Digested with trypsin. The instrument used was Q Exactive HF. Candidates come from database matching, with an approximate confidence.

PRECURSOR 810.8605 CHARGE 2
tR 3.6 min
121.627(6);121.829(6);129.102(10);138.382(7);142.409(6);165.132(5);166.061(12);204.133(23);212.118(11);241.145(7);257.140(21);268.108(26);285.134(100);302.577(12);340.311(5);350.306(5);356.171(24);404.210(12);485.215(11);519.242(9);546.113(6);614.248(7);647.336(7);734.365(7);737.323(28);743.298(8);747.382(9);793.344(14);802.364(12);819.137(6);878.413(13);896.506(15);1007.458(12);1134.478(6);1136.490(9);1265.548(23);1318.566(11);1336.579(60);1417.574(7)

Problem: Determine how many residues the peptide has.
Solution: It has 15 residues.

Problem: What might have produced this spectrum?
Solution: FHAEEEGSSKDAEGK
Chance of being right: 99%

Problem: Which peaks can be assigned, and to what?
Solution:
- y1-18, 129.102
- y2, 204.133
- a2, 257.140
- b2, 285.134
- b3, 356.171
- y4, 404.210
- b4, 485.215
- y5, 519.242
- b5, 614.248
- y6, 647.336
- y7, 734.365
- y14^2, 737.323
- b6, 743.298
- y9, 878.413
- y10, 1007.458
- y11, 1136.490
- y12, 1265.548
- y13-18, 1318.566
- y13, 1336.579
- b13, 1417.574

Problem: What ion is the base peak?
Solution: The m/z 285.134 peak is b2, meaning the first 2 residues (FH), charge 1+.

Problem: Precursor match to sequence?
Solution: +0.1 ppm, based on a calculated m/z of 810.8604.

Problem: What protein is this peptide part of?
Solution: Phosphoglycerate kinase (ASPBRDRAFT_121608, A0A1L9UQT3), residues 124 to 138.